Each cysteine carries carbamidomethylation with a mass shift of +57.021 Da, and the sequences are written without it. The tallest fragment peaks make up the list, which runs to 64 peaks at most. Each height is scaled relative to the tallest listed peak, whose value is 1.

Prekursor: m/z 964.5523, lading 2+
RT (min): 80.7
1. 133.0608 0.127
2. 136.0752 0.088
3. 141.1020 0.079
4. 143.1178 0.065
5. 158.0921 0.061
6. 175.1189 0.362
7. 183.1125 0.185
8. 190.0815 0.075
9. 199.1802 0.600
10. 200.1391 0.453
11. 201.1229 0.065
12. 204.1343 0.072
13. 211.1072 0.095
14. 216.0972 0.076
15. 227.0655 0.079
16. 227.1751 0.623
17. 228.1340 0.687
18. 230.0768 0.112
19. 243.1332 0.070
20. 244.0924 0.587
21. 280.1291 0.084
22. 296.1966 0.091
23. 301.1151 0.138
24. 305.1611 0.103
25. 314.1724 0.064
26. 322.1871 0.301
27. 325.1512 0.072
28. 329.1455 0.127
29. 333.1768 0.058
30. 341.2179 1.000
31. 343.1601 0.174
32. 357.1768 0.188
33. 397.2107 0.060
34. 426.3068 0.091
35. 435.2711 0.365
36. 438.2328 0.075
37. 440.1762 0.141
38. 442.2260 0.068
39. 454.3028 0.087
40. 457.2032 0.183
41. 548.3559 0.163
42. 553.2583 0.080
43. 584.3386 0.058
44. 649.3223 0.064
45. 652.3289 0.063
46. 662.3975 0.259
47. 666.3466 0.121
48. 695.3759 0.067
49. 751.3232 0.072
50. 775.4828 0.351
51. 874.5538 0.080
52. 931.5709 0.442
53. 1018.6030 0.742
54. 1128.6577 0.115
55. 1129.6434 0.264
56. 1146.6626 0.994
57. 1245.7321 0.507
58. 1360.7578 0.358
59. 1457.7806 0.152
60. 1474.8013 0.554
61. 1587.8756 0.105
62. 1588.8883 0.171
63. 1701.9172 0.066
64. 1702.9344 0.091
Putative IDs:
* LLNLNDVQSGVLNIIFR (99%)
Modifications: none | Theoretical neutral mass: 1927.0891 Da | Share of listed intensity explained: 79% | Bond coverage: 15 of 16 | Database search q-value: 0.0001 | Protein: Uncharacterized protein YjgR (yjgR, P39342) | Organism: Escherichia coli | Precursor neutral mass: 1927.090 Da
Fragment annotation:
1. 133.0608 0.127 [?]
2. 136.0752 0.088 [?]
3. 141.1020 0.079 [?]
4. 143.1178 0.065 [?]
5. 158.0921 0.061 [y1-NH3]
6. 175.1189 0.362 [y1]
7. 183.1125 0.185 [?]
8. 190.0815 0.075 [?]
9. 199.1802 0.600 [a2]
10. 200.1391 0.453 [internal LN-CO]
11. 201.1229 0.065 [?]
12. 204.1343 0.072 [?]
13. 211.1072 0.095 [?]
14. 216.0972 0.076 [internal QS]
15. 227.0655 0.079 [?]
16. 227.1751 0.623 [b2]
17. 228.1340 0.687 [internal LN]
18. 230.0768 0.112 [internal ND]
19. 243.1332 0.070 [?]
20. 244.0924 0.587 [?]
21. 280.1291 0.084 [?]
22. 296.1966 0.091 [?]
23. 301.1151 0.138 [?]
24. 305.1611 0.103 [y2-NH3]
25. 314.1724 0.064 [?]
26. 322.1871 0.301 [y2]
27. 325.1512 0.072 [?]
28. 329.1455 0.127 [internal NDV]
29. 333.1768 0.058 [?]
30. 341.2179 1.000 [b3]
31. 343.1601 0.174 [internal LND]
32. 357.1768 0.188 [?]
33. 397.2107 0.060 [?]
34. 426.3068 0.091 [a4]
35. 435.2711 0.365 [y3]
36. 438.2328 0.075 [?]
37. 440.1762 0.141 [?]
38. 442.2260 0.068 [internal LNDV]
39. 454.3028 0.087 [b4]
40. 457.2032 0.183 [internal NLND]
41. 548.3559 0.163 [y4]
42. 553.2583 0.080 [?]
43. 584.3386 0.058 [?]
44. 649.3223 0.064 [?]
45. 652.3289 0.063 [?]
46. 662.3975 0.259 [y5]
47. 666.3466 0.121 [b6-NH3]
48. 695.3759 0.067 [?]
49. 751.3232 0.072 [?]
50. 775.4828 0.351 [y6]
51. 874.5538 0.080 [y7]
52. 931.5709 0.442 [y8]
53. 1018.6030 0.742 [y9]
54. 1128.6577 0.115 [y10-H2O]
55. 1129.6434 0.264 [y10-NH3]
56. 1146.6626 0.994 [y10]
57. 1245.7321 0.507 [y11]
58. 1360.7578 0.358 [y12]
59. 1457.7806 0.152 [y13-NH3]
60. 1474.8013 0.554 [y13]
61. 1587.8756 0.105 [y14]
62. 1588.8883 0.171 [y14 isotope]
63. 1701.9172 0.066 [y15]
64. 1702.9344 0.091 [y15 isotope]

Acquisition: This one is from Escherichia coli. Digestion: trypsin. Recorded with HCD fragmentation (instrument: Q Exactive).